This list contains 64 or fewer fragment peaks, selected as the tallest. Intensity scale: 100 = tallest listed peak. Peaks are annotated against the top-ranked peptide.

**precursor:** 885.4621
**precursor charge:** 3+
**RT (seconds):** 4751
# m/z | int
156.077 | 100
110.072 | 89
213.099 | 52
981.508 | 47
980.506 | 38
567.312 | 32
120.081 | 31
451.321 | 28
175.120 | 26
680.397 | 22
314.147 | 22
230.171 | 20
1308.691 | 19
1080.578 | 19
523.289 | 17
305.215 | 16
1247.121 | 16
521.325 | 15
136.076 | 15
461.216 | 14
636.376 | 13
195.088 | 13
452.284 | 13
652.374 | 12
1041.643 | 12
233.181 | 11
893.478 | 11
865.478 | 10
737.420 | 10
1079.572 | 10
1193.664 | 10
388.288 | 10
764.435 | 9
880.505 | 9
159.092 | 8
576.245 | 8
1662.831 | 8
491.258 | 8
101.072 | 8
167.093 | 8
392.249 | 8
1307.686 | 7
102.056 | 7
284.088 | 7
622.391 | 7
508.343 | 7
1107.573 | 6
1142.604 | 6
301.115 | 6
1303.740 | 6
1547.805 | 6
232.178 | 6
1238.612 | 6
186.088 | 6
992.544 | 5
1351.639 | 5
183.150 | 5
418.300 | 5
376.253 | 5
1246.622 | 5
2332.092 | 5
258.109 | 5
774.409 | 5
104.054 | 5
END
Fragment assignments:
- 175.120: y1 +R
- 1041.643: y6
- 521.325: y6++
- 1303.740: y8 +FD
- 652.374: y8++
- 1547.805: y10 +ED
- 774.409: y10++
- 1662.831: y11 +D
- 392.249: b1 +[TMTpro]-S
- 523.289: b2 +M
- 636.376: b3 +I
- 764.435: b4 +Q
- 893.478: b5 +E
- 992.544: b6 +V
- 1107.573: b7 +D
- 1351.639: b9 +ED
- 865.478: a5
- 1079.572: a7
- 101.072: imm(Q)
- 102.056: imm(E)
- 104.054: imm(M)
- 120.081: imm(F)
- 305.215: intact tag
Top hit: [TMTpro]-SMIQEVDEDFDSK[TMTpro]LSFR 0.99
PTMs: a TMTpro tag on the N-terminus and a TMTpro tag on K13
Molecular formula: C104[13C]14H186N24[15N]4O38S
Monoisotopic mass: 2653.3555 Da
Precursor error: +3.4 ppm
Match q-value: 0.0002
Protein: EF-hand domain-containing protein D2 (Efhd2, Q9D8Y0)
Protein positions: 135-151
Taxon: Mus musculus
Neutral mass: 2653.364 Da
Residues the ladder does not order: E8-D9, F10-D11, S12-F16

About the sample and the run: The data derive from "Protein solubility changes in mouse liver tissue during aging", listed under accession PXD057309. Taxon: Mus musculus. Sample details: run type: fraction series; material: liver; fraction: 40. The protease here was trypsin. MS2 spectra: HCD, acquired on Orbitrap Exploris 480.